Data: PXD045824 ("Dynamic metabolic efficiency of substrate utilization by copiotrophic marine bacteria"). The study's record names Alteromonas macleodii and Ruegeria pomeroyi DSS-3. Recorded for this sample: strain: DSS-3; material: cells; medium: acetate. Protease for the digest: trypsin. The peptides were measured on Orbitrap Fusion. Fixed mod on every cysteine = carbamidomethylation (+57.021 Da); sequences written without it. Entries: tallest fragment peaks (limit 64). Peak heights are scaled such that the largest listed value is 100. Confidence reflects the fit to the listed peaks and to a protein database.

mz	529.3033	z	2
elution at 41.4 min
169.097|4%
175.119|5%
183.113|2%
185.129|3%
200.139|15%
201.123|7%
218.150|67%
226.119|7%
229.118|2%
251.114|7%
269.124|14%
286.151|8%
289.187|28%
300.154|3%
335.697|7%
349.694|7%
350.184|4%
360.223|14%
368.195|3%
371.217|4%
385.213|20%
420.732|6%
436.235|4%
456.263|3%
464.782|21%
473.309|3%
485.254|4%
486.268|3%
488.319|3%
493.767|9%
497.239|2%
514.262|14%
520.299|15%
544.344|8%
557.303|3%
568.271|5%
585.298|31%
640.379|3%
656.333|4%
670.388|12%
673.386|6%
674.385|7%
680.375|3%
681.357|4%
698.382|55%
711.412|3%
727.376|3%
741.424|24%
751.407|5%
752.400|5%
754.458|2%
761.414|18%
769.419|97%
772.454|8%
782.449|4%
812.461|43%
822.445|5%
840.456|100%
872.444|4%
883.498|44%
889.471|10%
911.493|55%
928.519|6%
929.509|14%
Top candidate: ERVEALAAAK (high, 99%)
Mods: none | Monoisotopic mass: 1056.5928 Da | Precursor error: -0.7 ppm | Intensity explained: 82% | Source protein: Fructose-1,6-bisphosphatase (glpX, Q5LSN4) | Order not shown by the fragments: none
Annotated peaks:
185.129 → internal AL
200.139 → y(2)-H2O
201.123 → y(2)-NH3
218.150 → y(2)
229.118 → internal VE
269.124 → b(2)-NH3
286.151 → b(2)
289.187 → y(3)
300.154 → internal VEA
349.694 → b(6) 2+
360.223 → y(4)
368.195 → b(3)-NH3
420.732 → b(8) 2+
464.782 → y(9) 2+
473.309 → y(5)
486.268 → a(4)
497.239 → b(4)-NH3
514.262 → b(4)
520.299 → parent-H2O 2+
544.344 → y(6)
557.303 → a(5)
568.271 → b(5)-NH3
585.298 → b(5)
670.388 → a(6)
673.386 → y(7)
680.375 → b(6)-H2O
681.357 → b(6)-NH3
698.382 → b(6)
741.424 → a(7)
751.407 → b(7)-H2O
752.400 → b(7)-NH3
769.419 → b(7)
772.454 → y(8)
812.461 → a(8)
822.445 → b(8)-H2O
840.456 → b(8)
883.498 → a(9)
911.493 → b(9)